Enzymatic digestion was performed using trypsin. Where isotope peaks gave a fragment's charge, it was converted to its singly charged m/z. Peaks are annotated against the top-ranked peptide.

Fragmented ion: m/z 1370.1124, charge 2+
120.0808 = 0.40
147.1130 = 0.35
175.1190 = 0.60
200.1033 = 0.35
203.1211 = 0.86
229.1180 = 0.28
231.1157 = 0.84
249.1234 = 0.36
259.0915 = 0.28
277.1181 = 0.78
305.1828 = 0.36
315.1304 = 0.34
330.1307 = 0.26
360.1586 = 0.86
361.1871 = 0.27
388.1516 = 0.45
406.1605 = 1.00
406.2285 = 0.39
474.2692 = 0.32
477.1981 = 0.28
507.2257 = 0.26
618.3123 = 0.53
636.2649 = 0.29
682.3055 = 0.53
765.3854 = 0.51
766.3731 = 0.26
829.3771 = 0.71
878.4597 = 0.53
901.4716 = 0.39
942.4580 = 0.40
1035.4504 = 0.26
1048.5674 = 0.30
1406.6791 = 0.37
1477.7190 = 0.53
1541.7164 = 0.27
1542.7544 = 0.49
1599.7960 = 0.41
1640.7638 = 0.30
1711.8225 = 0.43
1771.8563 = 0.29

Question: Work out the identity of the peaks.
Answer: 147.1130 y1 | 305.1828 y3 | 406.2285 y4 | 682.3055 y6 | 829.3771 y7 | 942.4580 y8 | 1541.7164 y14 | 231.1157 b2 | 360.1586 b3 | 507.2257 b4 | 636.2649 b5 | 1035.4504 b9 | 618.3123 y6-CH4SO | 878.4597 y8-CH4SO | 1048.5674 y10-CH4SO | 1406.6791 y13-CH4SO | 1477.7190 y14-CH4SO | 1711.8225 y16-CH4SO | 203.1211 a2 | 330.1307 int(EEA) | 388.1516 int(EFE-H2O) | 406.1605 int(EFE) | 477.1981 int(FEEA) | 120.0808 Imm-F

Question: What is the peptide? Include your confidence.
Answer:
1) MVEFEEAQAYADENGLLFM(ox)ETSAK | 0.99